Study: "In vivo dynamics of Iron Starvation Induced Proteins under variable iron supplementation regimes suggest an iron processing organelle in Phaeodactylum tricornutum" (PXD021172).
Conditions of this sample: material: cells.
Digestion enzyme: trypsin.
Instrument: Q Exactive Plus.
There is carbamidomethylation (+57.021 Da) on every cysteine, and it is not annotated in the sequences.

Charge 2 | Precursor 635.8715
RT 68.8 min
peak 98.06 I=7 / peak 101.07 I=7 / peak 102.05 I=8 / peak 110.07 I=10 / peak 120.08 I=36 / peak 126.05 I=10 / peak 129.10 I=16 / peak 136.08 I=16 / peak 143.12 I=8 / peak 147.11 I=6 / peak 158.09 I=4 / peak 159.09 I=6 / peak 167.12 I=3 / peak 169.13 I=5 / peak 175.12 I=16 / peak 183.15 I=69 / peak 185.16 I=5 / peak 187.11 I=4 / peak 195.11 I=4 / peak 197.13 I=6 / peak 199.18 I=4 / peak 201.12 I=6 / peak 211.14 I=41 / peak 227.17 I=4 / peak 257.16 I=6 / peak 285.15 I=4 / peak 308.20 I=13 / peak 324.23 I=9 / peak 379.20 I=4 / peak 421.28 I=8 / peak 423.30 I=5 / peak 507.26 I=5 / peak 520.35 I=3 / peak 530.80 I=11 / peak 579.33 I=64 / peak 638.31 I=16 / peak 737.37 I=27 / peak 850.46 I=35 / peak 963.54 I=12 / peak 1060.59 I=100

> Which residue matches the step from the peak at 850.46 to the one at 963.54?
The spacing comes out at 113.08. That corresponds to leucine or isoleucine (L/I), residue mass 113.08.

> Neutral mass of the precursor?
1269.728 Da = 2 × (m/z − 1.00728).

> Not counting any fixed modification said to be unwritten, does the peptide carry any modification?
No modification to report.

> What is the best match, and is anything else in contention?
LPPILVMQFGR
P(correct): 0.99

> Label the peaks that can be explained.
101.07 -> immonium Q | 120.08 -> immonium F | 158.09 -> y1-NH3 | 167.12 -> internal-PP-CO | 175.12 -> y1 | 183.15 -> a2 | 195.11 -> internal-PP | 199.18 -> internal-IL-CO | 211.14 -> b2 | 227.17 -> internal-IL | 308.20 -> b3 | 324.23 -> internal-PIL | 379.20 -> y3 | 421.28 -> b4 | 423.30 -> internal-PILV | 507.26 -> y4 | 520.35 -> internal-PPILV | 530.80 -> y9^2 | 579.33 -> y10^2 | 638.31 -> y5 | 737.37 -> y6 | 850.46 -> y7 | 963.54 -> y8 | 1060.59 -> y9